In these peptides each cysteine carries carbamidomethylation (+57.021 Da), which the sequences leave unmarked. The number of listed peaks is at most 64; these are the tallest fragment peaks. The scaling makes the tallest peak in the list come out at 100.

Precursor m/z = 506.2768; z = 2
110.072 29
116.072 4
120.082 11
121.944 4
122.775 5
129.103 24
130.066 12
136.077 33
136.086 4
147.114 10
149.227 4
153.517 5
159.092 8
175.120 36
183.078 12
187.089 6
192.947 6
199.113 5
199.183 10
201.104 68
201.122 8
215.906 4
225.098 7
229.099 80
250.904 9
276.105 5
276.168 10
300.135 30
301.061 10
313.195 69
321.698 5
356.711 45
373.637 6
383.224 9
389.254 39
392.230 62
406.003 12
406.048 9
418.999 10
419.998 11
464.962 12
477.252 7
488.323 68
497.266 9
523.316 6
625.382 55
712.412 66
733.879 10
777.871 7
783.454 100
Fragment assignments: 175.120 y1; 276.168 y2; 389.254 y3; 488.323 y4; 625.382 y5; 313.195 y5++; 712.412 y6; 356.711 y6++; 783.454 y7; 392.230 y7++; 229.099 b1; 300.135 b2; 383.224 y7-H2O++; 201.104 a1; 497.266 p-H2O++; 225.098 int. SH; 110.072 immonium H; 159.092 immonium W
Ranking:
1. (ac)-WASHVLTR	0.99
Modified residues: acetylation on the N-terminus; Error: +9.2 ppm; Share of listed intensity explained: 74%; Backbone bonds with an ion: 7 of 7; Species: Homo sapiens; Observed mass: 1010.539 Da; Residues whose order the peaks leave open: none

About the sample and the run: The analysed material came from Homo sapiens. Digestion enzyme: trypsin. The spectra were recorded with HCD fragmentation.